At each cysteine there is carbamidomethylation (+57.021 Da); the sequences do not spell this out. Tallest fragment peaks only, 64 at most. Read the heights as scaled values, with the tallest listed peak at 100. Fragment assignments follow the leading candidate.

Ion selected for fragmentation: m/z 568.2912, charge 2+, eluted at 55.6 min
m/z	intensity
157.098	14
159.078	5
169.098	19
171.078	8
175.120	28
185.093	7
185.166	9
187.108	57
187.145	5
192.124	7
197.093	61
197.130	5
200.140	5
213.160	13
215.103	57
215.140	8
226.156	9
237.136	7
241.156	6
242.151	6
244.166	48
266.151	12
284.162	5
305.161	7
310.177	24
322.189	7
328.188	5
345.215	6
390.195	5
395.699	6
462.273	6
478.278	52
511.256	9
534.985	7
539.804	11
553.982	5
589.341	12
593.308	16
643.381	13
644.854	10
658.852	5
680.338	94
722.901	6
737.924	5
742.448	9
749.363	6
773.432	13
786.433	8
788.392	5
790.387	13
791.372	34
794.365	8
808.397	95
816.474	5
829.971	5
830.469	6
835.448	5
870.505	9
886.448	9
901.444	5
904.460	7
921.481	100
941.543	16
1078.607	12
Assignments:
175.120 → y1
322.189 → y2
478.278 → y4
593.308 → y5
680.338 → y6
808.397 → y7
921.481 → y8
215.103 → b2
328.188 → b3
305.161 → y2-NH3
790.387 → y7-H2O
791.372 → y7-NH3
395.699 → y7-H2O(2+)
904.460 → y8-NH3
197.093 → b2-H2O
310.177 → b3-H2O
187.108 → a2
157.098 → GV internal
187.145 → TL-CO internal
197.130 → TL-H2O internal
215.140 → TL internal
242.151 → LQ internal
Call: (+26)-STLQSDGVFR
Est. probability: 85%
Modifications: an acetaldehyde adduct on the N-terminus | Mass error: +0.8 ppm | Share of listed intensity explained: 65% | Bonds covered: 7 of 9 | Organism: Chlamydomonas reinhardtii | Observed mass: 1134.568 Da

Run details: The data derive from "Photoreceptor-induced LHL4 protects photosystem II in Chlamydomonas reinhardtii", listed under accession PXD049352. Taxonomy: Chlamydomonas reinhardtii. The sample was digested using trypsin. The instrument was Orbitrap Exploris 480.